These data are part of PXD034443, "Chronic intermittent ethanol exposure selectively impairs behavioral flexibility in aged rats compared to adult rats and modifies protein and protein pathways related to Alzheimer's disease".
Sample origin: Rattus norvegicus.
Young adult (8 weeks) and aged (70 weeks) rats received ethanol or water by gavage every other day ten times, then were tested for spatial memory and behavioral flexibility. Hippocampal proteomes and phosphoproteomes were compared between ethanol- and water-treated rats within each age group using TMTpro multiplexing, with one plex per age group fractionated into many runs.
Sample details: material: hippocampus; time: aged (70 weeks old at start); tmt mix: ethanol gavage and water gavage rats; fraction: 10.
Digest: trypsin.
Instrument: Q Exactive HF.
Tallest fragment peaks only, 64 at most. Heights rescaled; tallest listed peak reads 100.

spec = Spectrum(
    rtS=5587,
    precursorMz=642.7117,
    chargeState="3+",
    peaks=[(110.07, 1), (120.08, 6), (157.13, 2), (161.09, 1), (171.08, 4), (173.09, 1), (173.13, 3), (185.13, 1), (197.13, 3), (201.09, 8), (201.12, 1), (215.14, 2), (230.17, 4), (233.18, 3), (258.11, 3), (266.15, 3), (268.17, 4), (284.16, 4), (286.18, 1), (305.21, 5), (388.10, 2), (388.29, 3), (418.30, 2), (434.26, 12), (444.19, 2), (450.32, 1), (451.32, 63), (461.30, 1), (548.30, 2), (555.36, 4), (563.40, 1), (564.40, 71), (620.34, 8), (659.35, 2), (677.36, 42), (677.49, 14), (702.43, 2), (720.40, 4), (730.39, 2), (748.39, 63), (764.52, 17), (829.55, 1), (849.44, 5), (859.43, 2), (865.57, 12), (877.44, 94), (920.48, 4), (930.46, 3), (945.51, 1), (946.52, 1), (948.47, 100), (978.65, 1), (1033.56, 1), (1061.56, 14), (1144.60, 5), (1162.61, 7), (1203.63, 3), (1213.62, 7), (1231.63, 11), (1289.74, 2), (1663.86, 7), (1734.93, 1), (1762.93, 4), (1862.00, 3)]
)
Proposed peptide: [+304.2071]-EWGAEALTSLIK[+304.2071] (very strong, 99%)
Formula: C76[13C]14H146N16[15N]4O25 | Precursor error: +0.7 ppm | Explained intensity: 89% | Bonds covered: 11 of 11 | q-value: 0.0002 | Neutral mass: 1925.113 Da | Order taken from the database: none
Annotated peaks: {"451.32": "y1", "564.40": "y2", "677.49": "y3", "764.52": "y4", "865.57": "y5", "978.65": "y6", "434.26": "b1", "620.34": "b2", "677.36": "b3", "748.39": "b4", "877.44": "b5", "948.47": "b6", "1061.56": "b7", "1162.61": "b8", "659.35": "b3-H2O", "730.39": "b4-H2O", "859.43": "b5-H2O", "930.46": "b6-H2O", "1144.60": "b8-H2O", "1231.63": "b9-H2O", "720.40": "a4", "849.44": "a5", "920.48": "a6", "1033.56": "a7", "157.13": "internal AL-CO", "173.09": "internal AE-CO", "173.13": "internal SL-CO", "185.13": "internal AL", "197.13": "internal LT-H2O", "201.09": "internal AE", "201.12": "internal SL", "215.14": "internal LT", "258.11": "internal GAE", "268.17": "internal ALT-H2O", "286.18": "internal ALT", "444.19": "internal WGAE", "305.21": "cleaved tag"}